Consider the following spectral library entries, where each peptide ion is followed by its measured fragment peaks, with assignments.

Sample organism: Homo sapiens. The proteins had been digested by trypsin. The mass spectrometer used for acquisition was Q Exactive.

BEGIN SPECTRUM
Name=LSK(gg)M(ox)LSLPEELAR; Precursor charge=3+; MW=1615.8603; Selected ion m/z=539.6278
Peak	mz	Int. (%)	Ion
1	100.618	5
2	110.071	6
3	115.086	7
4	120.080	17
5	129.102	37
6	133.086	7
7	136.075	15
8	136.118	6
9	141.102	5
10	147.046	15
11	169.411	5
12	170.211	5
13	173.128	7	a2
14	173.423	5
15	175.119	12	y1
16	179.104	6
17	187.143	6
18	189.094	10
19	199.107	9	internal PE-CO
20	201.123	7	b2
21	208.669	7
22	215.434	6
23	227.101	8	internal PE
24	292.926	6
25	299.061	15
26	300.061	26
27	301.058	29
28	302.956	6
29	357.691	58	y6++
30	359.241	12	y3
31	372.716	7
32	395.709	9	b6++
33	410.564	6
34	418.028	6
35	488.279	18	y4
36	569.427	7
37	590.296	12	b4
38	617.323	27	y5
39	642.287	6
40	703.377	8	b5
41	714.375	100	y6
42	790.408	10	b6
END SPECTRUM
Reliability: 0.99

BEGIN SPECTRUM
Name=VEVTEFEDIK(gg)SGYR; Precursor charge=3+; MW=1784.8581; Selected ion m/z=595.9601
Peak	mz	Int. (%)	Ion
1	101.405	5
2	102.055	17	Imm-E
3	120.081	17	Imm-F
4	175.119	8	y1
5	183.112	23
6	201.123	100	a2
7	203.103	16	internal TE-CO
8	229.118	86	b2
9	231.097	21	internal TE
10	249.124	8	internal EF-CO
11	277.119	9	internal EF
12	299.059	6
13	312.155	21
14	355.071	10
15	356.071	17
16	357.068	17
17	392.142	7	internal FED
18	395.199	8	y3
19	482.236	48	y4
20	724.374	53	y5
21	837.447	8	y6
22	838.451	9
23	952.483	30	y7
24	1081.519	23	y8
25	1228.580	24	y9
26	1357.643	7	y10
END SPECTRUM
Reliability: 0.99

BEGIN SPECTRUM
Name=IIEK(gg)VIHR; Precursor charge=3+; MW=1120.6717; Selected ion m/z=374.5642
Peak	mz	Int. (%)	Ion
1	101.060	31
2	101.957	15
3	102.092	12
4	110.071	16	Imm-H
5	115.050	16
6	116.071	16
7	120.081	30
8	129.102	44
9	130.085	13
10	133.086	22
11	134.328	10
12	140.144	24
13	141.102	15
14	145.085	33
15	147.113	12
16	165.881	12
17	168.426	11
18	175.119	79	y1
19	199.180	50	a2
20	207.123	18
21	227.174	14	b2
22	256.883	28
23	271.141	15
24	281.106	12
25	285.144	20
26	287.007	62
27	312.177	60	y2
28	321.903	12
29	339.038	15
30	350.870	42
31	355.068	13
32	355.228	19
33	356.067	60
34	357.211	74
35	358.067	100
36	382.231	19
37	410.744	33
38	425.258	46	y3
39	439.254	58	y6-H2O++
40	448.257	33	y6++
41	476.795	15
42	477.285	13
43	504.806	31	y7++
44	524.329	48	y4
45	766.468	24	y5
46	812.406	14
47	862.942	14
48	1027.541	12
END SPECTRUM
Reliability: 0.99

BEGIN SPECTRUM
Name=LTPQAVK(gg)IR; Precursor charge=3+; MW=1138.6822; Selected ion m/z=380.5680
Peak	mz	Int. (%)	Ion
1	101.071	19	Imm-Q
2	102.092	63
3	115.087	41
4	116.071	16
5	116.108	16
6	120.081	23
7	123.117	61
8	129.102	56
9	130.086	36
10	136.076	23
11	140.143	100
12	141.102	22
13	142.123	40
14	147.112	31
15	152.107	22
16	169.132	19
17	171.504	14
18	173.128	35
19	175.119	39	y1
20	187.144	81	a2
21	198.124	19
22	215.139	35	b2
23	221.025	15
24	226.118	40
25	229.017	15
26	250.847	18
27	258.170	92
28	271.143	15
29	271.177	20	y2-NH3
30	288.204	19	y2
31	290.183	25
32	292.660	16
33	297.154	21	internal PQA
34	314.079	18
35	331.808	16
36	406.260	27
37	445.763	26
38	446.270	26
39	463.281	49	y7++
40	502.312	51
41	530.340	44	y3
42	559.355	21
43	587.403	27
44	615.396	41
45	629.410	24	y4
46	634.630	16
47	652.083	17
48	660.420	20
49	700.446	84	y5
50	828.505	45	y6
END SPECTRUM
Reliability: 0.99